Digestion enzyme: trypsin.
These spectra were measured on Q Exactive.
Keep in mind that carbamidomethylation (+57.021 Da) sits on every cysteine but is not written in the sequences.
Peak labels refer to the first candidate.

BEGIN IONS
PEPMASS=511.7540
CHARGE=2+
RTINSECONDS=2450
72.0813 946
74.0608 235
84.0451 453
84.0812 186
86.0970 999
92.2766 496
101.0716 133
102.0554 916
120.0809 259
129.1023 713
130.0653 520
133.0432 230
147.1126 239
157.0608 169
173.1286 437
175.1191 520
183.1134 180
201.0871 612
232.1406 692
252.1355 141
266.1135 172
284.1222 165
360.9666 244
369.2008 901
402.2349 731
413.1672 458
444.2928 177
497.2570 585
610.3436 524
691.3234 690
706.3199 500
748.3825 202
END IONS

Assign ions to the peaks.
74.0608 = immonium T | 84.0451 = a1 | 86.0970 = immonium L/I | 101.0716 = immonium Q | 102.0554 = immonium E | 175.1191 = y1 | 232.1406 = y2 | 266.1135 = b3-H2O | 284.1222 = b3 | 369.2008 = y3 | 413.1672 = b4 | 497.2570 = y4 | 610.3436 = y5

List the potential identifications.
[Gln->pyro-Glu]-QTAELQHGR
ID confidence: almost certain, 99%

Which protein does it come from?
Fucoxanthin-chlorophyll a-c binding protein, plastid (Lhcf11, B8BVI1, Thalassiosira pseudonana), residues 151 to 159.

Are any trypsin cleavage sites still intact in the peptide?
None were missed.

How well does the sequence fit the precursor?
Referenced to the computed m/z of 511.7543, the error is -0.6 ppm.

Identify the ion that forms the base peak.
At m/z 86.0970 the ion is immonium L/I, which denotes the immonium ion of leucine or isoleucine.